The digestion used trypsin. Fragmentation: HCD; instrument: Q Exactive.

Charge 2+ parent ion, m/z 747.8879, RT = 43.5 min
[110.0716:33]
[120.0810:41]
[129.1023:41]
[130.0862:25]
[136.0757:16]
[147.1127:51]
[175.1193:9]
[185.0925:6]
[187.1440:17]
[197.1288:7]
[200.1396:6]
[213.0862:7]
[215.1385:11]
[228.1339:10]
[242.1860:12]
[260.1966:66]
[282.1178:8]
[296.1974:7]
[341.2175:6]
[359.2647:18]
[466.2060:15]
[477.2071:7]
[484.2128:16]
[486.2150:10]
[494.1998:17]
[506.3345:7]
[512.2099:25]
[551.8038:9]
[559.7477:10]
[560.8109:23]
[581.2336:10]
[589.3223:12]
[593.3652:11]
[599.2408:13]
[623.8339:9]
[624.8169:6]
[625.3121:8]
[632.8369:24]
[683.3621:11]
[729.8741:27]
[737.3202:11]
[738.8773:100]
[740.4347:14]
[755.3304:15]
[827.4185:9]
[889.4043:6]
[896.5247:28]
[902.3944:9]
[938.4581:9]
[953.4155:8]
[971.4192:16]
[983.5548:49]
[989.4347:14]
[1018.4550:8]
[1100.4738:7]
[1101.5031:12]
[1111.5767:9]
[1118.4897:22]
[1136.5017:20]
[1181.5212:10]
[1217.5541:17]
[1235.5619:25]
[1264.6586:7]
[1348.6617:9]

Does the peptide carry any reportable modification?
No.

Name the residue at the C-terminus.
It is lysine (K).

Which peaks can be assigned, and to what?
mz,ion
110.0716,Imm-H
120.0810,Imm-F
129.1023,y1-H2O
130.0862,y1-NH3
147.1127,y1
213.0862,b2-H2O
242.1860,y2-H2O
260.1966,y2
282.1178,internal SGH
359.2647,y3
484.2128,a5
486.2150,b10-H2O++
494.1998,b5-H2O
506.3345,y4
512.2099,b5
551.8038,y10-H2O++
559.7477,b11-H2O++
560.8109,y10++
581.2336,b6-H2O
589.3223,y11++
593.3652,y5
599.2408,b6
623.8339,y12-H2O++
632.8369,y12++
683.3621,y13++
737.3202,b8-H2O
738.8773,prec-H2O++
740.4347,y6
755.3304,b8
896.5247,y8
902.3944,b9
971.4192,b10-H2O
983.5548,y9
989.4347,b10
1118.4897,b11-H2O
1136.5017,b11
1217.5541,b12-H2O
1235.5619,b12
1264.6586,y12
1348.6617,b13

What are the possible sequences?
ETSGHSGVFSFVLK
Posterior probability: 90%

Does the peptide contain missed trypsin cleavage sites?
It has none.

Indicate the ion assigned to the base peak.
The identity of the m/z 738.8773 peak is prec-H2O++: the whole peptide after loss of water.